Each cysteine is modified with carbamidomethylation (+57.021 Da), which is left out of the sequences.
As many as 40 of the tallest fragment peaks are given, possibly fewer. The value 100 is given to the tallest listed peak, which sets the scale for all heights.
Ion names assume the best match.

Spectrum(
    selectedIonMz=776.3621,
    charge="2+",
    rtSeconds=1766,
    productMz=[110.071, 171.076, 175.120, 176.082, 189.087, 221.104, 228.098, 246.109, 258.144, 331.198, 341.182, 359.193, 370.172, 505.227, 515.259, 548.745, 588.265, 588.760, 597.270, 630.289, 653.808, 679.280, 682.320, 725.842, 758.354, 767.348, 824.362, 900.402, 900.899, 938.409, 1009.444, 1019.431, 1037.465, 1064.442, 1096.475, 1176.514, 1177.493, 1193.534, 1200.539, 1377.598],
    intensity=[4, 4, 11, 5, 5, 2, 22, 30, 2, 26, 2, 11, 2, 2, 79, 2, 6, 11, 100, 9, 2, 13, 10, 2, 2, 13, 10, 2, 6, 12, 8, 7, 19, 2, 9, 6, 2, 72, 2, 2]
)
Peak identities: 175.120 y1 +R, 515.259 y4 +PQD, 630.289 y5 +D, 767.348 y6 +H, 824.362 y7 +G, 938.409 y8 +N, 1009.444 y9 +A, 505.227 y9^2, 1096.475 y10 +S, 548.745 y10^2, 1193.534 y11 +P, 597.270 y11^2, 653.808 y12^2 +L, 682.320 y13^2 +G, 725.842 y14^2 +S, 189.087 b2 +TS, 246.109 b3 +G, 359.193 b4 +L, 1037.465 b11, 1377.598 b14 +PQD, 1176.514 y11-17, 588.265 y11-18^2, 588.760 y11-17^2, 171.076 b2-18, 228.098 b3-18, 341.182 b4-18, 331.198 a4, 258.144 int SGL, 370.172 int PSAN, 110.071 immonium H
Leading candidate: TSGLPSANGHDPQDR
Posterior probability: 99%
Modifications: none; Elemental formula: C62H98N22O25; Calculated mass: 1550.7073 Da; Precursor mass error: +1.5 ppm; Explained intensity: 92%; Bonds covered: 12 of 14; Species: Homo sapiens; Observed mass: 1550.710 Da; Stretches of unproven order: P12-D14

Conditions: Material from Homo sapiens was analysed. Fragmented using HCD.